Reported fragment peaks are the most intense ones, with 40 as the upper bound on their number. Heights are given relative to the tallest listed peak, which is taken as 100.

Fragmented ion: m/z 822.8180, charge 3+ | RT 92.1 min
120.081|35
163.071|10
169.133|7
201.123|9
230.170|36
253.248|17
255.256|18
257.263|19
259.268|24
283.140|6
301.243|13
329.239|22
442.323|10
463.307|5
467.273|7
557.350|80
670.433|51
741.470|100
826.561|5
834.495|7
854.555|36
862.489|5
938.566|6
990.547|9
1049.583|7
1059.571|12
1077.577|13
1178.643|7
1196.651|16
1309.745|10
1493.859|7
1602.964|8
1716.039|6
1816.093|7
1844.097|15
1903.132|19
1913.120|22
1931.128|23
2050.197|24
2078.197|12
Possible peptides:
1. (tmt)-VLDLAIPVNRPGQLQSFLLSG - 0.50
2. (tmt)-VLDLAIPVNRPGQIQSFLLSG - 0.50
Measured neutral mass: 2465.432 Da
Matched peaks (first sequence): 120.081: F immonium, 163.071: y2, 201.123: internal-LS, 230.170: whole tag, 283.140: internal-PGQ, 301.243: a1, 329.239: b1, 442.323: b2, 467.273: internal-PVNR, 557.350: b3, 670.433: b4, 741.470: b5, 826.561: a6, 854.555: b6, 1602.964: b13, 1716.039: b14, 1816.093: a15, 1844.097: b15, 1903.132: a16, 1913.120: b16-H2O, 1931.128: b16, 2050.197: a17, 2078.197: b17

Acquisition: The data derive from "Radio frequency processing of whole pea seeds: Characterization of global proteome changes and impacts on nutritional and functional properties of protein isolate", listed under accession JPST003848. Sample organism: Lathyrus oleraceus subsp. oleraceus. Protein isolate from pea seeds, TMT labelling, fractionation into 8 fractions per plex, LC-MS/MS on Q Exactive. Sample conditions: material: seed protein isolate. The protease used was trypsin. What were the spectra measured on? Q Exactive.